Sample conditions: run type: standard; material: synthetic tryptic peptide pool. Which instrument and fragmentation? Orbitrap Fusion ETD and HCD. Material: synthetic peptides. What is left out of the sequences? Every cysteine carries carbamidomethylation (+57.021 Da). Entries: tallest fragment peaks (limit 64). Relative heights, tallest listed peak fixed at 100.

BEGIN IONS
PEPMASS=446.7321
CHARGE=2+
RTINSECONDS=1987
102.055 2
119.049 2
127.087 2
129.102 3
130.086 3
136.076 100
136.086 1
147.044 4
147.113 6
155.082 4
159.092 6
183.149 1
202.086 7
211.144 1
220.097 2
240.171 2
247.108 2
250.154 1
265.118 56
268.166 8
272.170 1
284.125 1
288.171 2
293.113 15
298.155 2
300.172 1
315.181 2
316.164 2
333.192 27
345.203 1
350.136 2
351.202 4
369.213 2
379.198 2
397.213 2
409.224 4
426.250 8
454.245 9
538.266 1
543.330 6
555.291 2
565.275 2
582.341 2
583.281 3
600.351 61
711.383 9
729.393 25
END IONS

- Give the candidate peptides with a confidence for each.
  YEGPLWK
Match confidence: very high
Not ruled out: none

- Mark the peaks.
  m/z 102.06: imm E
m/z 127.09: internal-GP-CO
m/z 129.10: y1-H2O
m/z 130.09: y1-NH3
m/z 136.08: imm Y
m/z 147.11: y1
m/z 155.08: internal-GP
m/z 159.09: imm W
m/z 183.15: internal-PL-CO
m/z 211.14: internal-PL
m/z 265.12: a2
m/z 268.17: internal-GPL
m/z 272.17: y4++
m/z 284.13: internal-EGP
m/z 293.11: b2
m/z 300.17: internal-LW
m/z 315.18: y2-H2O
m/z 316.16: y2-NH3
m/z 333.19: y2
m/z 350.14: b3
m/z 454.25: internal-GPLW
m/z 543.33: y4
m/z 600.35: y5
m/z 711.38: y6-H2O
m/z 729.39: y6

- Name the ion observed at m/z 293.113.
  At m/z 293.113: b2, corresponding to the first 2 residues (YE), charge 1+.

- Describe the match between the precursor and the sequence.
  Error in ppm: +0.7 (calculated m/z 446.7318).

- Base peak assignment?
  The identity of the m/z 136.076 peak is imm Y: the immonium ion of tyrosine.

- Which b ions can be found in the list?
  b2 and b3.